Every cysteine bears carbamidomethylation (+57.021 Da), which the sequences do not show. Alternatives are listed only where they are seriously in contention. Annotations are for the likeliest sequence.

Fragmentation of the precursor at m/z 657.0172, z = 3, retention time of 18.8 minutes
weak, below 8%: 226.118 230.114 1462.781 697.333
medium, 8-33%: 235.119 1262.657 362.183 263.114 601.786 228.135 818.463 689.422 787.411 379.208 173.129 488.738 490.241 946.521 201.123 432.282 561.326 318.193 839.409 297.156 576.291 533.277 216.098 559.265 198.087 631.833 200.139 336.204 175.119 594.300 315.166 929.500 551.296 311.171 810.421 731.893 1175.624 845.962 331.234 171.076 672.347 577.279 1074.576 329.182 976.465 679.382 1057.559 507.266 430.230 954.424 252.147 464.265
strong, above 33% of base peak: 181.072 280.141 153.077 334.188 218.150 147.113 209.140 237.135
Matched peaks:
147.113 → y1 +K
218.150 → y2 +A
331.234 → y3 +I
432.282 → y4 +T
561.326 → y5 +E
689.422 → y6 +K
818.463 → y7 +E
946.521 → y8 +Q
1074.576 → y9 +Q
1175.624 → y10 +T
1262.657 → y11 +S
631.833 → y11++
1462.781 → y13 +SI
731.893 → y13++
181.072 → b1 +[+43.0058]-H
280.141 → b2 +V
379.208 → b3 +V
507.266 → b4 +Q
594.300 → b5 +S
576.291 → b10++
200.139 → y2-H2O
201.123 → y2-NH3
929.500 → y8-NH3
1057.559 → y9-NH3
787.411 → y14-NH3++
490.241 → b4-NH3
577.279 → b5-NH3
153.077 → a1
252.147 → a2
198.087 → int(QS-H2O)
216.098 → int(QS)
228.135 → int(VQ)
230.114 → int(TQ)
297.156 → int(VQS-H2O)
311.171 → int(QSI-H2O)
315.166 → int(VQS)
329.182 → int(QSI)
430.230 → int(ISTQ)
Assignment: [+43.0058]-HVVQSISTQQEKETIAK (0.99)
Modified residues: carbamylation on the N-terminus
Elemental formula: C83H141N25O30
Mass error: +1.1 ppm
Source protein: ATP synthase peripheral stalk subunit b, mitochondrial (ATP5PB, P24539)
Position in protein: 222-238
Precursor neutral mass: 1968.030 Da
Order not fixed by the main ion series: none

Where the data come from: The sample material stems from Homo sapiens. Sample details: material: lung tissue; clinical group: lung squamous cell carcinoma tumor; method: label-free LC-MS/MS, Q Exactive, basic reversed-phase fractionation; fraction: bRPLC fraction 08. The protease used was trypsin. Fragmented using HCD.